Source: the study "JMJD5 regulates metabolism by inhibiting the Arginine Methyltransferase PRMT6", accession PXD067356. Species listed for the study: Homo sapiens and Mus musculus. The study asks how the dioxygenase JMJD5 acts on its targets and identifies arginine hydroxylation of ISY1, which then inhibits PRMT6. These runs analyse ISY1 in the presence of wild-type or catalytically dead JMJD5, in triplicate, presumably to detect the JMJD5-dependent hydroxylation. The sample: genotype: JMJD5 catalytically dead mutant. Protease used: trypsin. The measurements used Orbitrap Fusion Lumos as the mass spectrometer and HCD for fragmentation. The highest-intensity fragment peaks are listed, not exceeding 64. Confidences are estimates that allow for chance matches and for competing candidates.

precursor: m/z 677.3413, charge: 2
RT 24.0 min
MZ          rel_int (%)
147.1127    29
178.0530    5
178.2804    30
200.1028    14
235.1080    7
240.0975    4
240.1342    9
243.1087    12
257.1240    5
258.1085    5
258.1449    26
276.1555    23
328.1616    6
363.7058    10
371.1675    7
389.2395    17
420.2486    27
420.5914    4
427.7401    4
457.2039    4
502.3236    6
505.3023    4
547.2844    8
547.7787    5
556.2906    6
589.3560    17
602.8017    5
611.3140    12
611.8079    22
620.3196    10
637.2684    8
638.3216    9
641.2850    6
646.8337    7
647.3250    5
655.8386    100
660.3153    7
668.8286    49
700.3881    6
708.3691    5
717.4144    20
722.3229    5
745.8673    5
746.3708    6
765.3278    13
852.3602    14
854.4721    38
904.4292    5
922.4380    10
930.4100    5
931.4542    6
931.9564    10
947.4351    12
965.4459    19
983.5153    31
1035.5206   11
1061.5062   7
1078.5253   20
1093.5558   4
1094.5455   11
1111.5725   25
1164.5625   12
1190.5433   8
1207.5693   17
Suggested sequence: [+43.0058]-AQQEHQSLLEK
Confidence in the match: 85%
Also possible: another sequence or form, 15%
Modifications: carbamylation on the N-terminus | Calculated monoisotopic mass: 1352.6684 Da | Explained intensity: 61% | Bond coverage: 10 of 10 | Observed mass: 1352.668 Da | Residues the ladder does not order: none
Explained peaks: 147.1127 = y1, 240.0975 = internal-QE-H2O, 243.1087 = b2, 257.1240 = internal-QQ, 258.1085 = internal-QE, 258.1449 = y2-H2O, 276.1555 = y2, 371.1675 = b3, 389.2395 = y3, 427.7401 = y7^2+, 502.3236 = y4, 547.2844 = y9-H2O^2+, 547.7787 = y9-NH3^2+, 556.2906 = y9^2+, 589.3560 = y5, 611.3140 = y10-H2O^2+, 611.8079 = y10-NH3^2+, 620.3196 = y10^2+, 637.2684 = b5, 668.8286 = precursor-NH3^2+, 700.3881 = y6-NH3, 717.4144 = y6, 765.3278 = b6, 852.3602 = b7, 854.4721 = y7, 947.4351 = b8-H2O, 965.4459 = b8, 983.5153 = y8, 1061.5062 = b9-NH3, 1078.5253 = b9, 1093.5558 = y9-H2O, 1094.5455 = y9-NH3, 1111.5725 = y9, 1190.5433 = b10-NH3, 1207.5693 = b10